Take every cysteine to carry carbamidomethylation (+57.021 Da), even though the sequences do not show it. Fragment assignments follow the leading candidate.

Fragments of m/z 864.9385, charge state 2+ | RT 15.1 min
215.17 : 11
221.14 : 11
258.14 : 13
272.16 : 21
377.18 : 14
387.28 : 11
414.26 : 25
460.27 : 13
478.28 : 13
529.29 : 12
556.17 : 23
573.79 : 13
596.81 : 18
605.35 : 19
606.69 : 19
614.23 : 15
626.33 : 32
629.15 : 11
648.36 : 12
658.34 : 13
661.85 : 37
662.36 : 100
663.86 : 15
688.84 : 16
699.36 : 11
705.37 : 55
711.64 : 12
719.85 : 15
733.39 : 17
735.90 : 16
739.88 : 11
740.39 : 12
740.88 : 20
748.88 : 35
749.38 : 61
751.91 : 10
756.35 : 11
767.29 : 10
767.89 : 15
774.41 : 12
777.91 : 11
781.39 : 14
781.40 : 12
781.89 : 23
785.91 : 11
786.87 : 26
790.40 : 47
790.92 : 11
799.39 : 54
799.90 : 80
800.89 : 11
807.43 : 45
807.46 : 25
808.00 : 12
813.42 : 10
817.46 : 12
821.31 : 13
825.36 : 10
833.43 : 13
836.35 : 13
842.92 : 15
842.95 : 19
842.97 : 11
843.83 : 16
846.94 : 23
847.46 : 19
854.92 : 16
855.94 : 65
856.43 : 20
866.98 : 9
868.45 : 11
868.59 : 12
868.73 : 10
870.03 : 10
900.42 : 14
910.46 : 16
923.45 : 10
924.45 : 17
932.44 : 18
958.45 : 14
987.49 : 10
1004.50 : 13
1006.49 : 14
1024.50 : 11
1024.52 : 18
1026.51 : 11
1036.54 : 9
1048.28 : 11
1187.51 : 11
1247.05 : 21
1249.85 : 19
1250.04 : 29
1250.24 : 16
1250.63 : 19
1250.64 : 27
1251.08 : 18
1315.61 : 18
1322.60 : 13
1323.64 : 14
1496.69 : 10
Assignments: b6-NH3 at 662.36; b15++ M+1 at 799.90; precursor-H2O++ at 855.94; b14++ M+1 at 749.38; y7 at 705.37; b15++ at 799.39; b7-H2O at 790.40; y15++ at 807.43; b12++ at 661.85; b14++ at 748.88; b11++ at 626.33; int(LAS) at 272.16; precursor-NH3++ at 856.43; y12 at 1315.61; b9-H2O at 1006.49; y12++ at 658.34; b9 at 1024.50; y11 at 1187.51; b14-H2O++ at 739.88; b14 at 1496.69; b8 at 923.45
Assignment: DGKIKHEDTNLASSTI
Probability: 0.80
Other possibilities: DGKLKHEDTNLASSTI (0.15); DGKLKHEDTNLASSTL (0.05)
Mass alone cannot separate the I and L versions.

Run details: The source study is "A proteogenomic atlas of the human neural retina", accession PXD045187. Origin (species): Homo sapiens. Digested with chymotrypsin. Source instrument: timsTOF Pro 2.